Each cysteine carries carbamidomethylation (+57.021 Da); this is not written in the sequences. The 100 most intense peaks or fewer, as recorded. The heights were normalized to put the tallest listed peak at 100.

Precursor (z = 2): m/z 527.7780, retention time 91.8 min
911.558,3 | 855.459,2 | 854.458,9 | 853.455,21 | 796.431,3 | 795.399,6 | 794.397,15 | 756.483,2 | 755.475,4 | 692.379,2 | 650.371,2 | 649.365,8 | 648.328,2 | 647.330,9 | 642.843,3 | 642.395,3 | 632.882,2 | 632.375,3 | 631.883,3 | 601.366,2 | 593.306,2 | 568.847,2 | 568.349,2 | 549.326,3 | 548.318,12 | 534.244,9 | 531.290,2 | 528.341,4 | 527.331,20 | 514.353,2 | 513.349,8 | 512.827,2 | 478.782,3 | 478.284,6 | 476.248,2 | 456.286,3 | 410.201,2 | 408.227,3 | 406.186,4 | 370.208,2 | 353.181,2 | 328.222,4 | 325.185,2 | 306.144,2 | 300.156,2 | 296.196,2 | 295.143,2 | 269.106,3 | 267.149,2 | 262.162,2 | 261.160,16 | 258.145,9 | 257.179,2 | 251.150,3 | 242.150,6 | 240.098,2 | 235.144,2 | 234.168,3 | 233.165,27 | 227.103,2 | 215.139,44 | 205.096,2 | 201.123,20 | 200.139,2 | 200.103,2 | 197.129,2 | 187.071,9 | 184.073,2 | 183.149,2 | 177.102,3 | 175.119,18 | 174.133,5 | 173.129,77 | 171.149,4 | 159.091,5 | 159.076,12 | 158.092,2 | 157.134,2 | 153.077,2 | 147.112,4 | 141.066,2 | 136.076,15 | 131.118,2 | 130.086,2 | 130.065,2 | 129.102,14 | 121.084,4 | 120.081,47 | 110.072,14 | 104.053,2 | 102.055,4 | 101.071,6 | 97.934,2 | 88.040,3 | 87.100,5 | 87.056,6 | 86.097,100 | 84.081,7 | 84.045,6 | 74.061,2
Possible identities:
1. LFFLQACR [90%]
2. LFFIQACR [5%]
These differ only by I and L, which have the same mass.
Modified residues: only the fixed ones | Theoretical neutral mass: 1053.5430 Da | Explained intensity: 39% | Bond coverage: 5 of 7 | Precursor neutral mass: 1053.541 Da | Order taken from the database: L1-F2, A6-C7
Assignments, taking the likeliest candidate:
175.119	y1
406.186	y3
534.244	y4
647.330	y5
794.397	y6
261.160	b2
408.227	b3
649.365	b5
158.092	y1-NH3
233.165	a2
84.045	Q-NH3 immonium
86.097	L/I immonium
101.071	Q immonium
120.081	F immonium
87.100	L/I immonium 13C
121.084	F immonium 13C
234.168	a2 13C
262.162	b2 13C
648.328	y5 13C
650.371	b5 13C
795.399	y6 13C
Likely also present: DALQQLGVIEPIKR [z=3] - b2 187.071, b3 300.156, y4 513.349, y5 642.395, y6 755.475

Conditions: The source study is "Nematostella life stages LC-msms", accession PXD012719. Sample origin: Nematostella vectensis. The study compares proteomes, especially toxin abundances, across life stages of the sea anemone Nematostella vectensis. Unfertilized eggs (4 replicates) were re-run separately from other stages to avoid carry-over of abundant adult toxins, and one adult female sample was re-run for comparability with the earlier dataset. Proteolytic enzyme: trypsin. Run on Q Exactive, fragmented with HCD.